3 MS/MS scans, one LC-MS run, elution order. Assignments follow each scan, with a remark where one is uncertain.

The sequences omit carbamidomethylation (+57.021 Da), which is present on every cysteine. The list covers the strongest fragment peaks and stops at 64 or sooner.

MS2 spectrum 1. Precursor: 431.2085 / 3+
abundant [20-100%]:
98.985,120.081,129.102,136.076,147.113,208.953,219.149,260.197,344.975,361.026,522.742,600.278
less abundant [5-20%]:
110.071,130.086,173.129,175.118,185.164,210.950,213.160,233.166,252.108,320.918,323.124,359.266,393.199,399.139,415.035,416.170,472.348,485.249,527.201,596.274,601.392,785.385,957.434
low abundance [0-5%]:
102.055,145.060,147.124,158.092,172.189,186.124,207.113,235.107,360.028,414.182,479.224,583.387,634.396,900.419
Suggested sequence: no peptide assigned

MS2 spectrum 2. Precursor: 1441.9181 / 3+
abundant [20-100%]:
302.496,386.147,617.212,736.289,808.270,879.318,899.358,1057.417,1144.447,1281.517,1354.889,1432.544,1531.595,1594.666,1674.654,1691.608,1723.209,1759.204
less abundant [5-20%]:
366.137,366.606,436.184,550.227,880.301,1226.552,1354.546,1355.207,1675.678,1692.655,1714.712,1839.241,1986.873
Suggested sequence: FDPCQCAPCPNNGRPTLSGTECLCVCQSGTYGENCEK (very likely, 90%)
Identified fragments:
| m/z | ion |
|---|---|
| 436.184 | y3 |
| 550.227 | y4 |
| 736.289 | y6 |
| 899.358 | y7 |
| 1057.417 | y9 |
| 1144.447 | y10 |
| 1432.544 | y12 |
| 1531.595 | y13 |
| 1594.666 | y28++ |
| 1723.209 | y30++ |
| 1354.546 | y35+++ |
| 808.270 | b6 |
| 879.318 | b7 |
| 1674.654 | b14 |
| 1714.712 | y30-NH3++ |
| 386.147 | PCQ internal |
| 617.212 | PCQCA internal |
| 1354.889 | y35+++ iso1 |

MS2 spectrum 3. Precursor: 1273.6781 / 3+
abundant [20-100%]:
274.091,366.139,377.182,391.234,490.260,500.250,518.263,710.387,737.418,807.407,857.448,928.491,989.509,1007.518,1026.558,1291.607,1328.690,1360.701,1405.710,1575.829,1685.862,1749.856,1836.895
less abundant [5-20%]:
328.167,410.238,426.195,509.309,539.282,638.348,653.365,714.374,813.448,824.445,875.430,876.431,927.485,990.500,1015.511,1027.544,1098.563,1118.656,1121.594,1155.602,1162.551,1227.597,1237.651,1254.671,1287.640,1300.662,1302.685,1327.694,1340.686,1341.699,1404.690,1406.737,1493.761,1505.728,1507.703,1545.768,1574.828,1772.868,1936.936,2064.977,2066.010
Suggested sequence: none found

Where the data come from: The sample was sourced from Homo sapiens. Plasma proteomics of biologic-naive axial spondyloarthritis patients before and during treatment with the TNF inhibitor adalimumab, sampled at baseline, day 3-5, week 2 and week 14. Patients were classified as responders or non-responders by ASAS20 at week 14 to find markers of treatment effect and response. Recorded for this sample: material: depleted plasma; treatment: adalimumab; clinical group: axial spondyloarthritis, responder. Protease used: trypsin. The mass spectrometer was Q Exactive HF.